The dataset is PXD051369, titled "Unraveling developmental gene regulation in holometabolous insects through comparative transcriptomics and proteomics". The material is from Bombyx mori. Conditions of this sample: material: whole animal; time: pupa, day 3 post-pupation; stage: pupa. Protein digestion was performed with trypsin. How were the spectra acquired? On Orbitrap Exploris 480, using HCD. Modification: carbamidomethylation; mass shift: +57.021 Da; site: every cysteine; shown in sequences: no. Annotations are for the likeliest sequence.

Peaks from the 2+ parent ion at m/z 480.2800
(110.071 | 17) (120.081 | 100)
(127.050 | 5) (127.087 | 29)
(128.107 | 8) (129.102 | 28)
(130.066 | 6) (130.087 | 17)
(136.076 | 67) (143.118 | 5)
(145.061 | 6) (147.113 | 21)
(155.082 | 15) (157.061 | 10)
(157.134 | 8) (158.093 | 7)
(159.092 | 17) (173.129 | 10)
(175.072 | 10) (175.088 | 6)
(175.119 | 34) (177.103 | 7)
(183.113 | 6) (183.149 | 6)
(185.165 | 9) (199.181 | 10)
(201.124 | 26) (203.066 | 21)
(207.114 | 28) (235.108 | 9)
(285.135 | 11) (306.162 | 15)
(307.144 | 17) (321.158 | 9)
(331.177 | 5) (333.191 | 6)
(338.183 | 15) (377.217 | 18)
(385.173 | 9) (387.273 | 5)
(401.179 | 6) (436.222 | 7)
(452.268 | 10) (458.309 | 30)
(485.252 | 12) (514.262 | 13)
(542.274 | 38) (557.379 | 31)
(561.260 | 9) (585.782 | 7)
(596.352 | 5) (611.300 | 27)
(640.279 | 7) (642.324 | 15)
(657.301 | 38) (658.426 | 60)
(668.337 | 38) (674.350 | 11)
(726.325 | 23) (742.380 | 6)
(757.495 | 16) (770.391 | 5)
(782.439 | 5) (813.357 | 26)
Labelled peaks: 158.093 is y1-NH3, 175.072 is a2, 175.119 is y1, 203.066 is b2, 385.173 is b4-H2O, 387.273 is y3, 458.309 is y4, 557.379 is y5, 658.426 is y6, 757.495 is y7
Putative peptide: SDVTVALVR [firm]
Explained intensity: 20%
Residues the ladder does not order: S1-D2, L7-V8
Likely also present: FSDMFTGR (2+, m/z 480.72): 235.108 is b2, 333.191 is y3, 611.300 is y5, 726.325 is y6, 813.357 is y7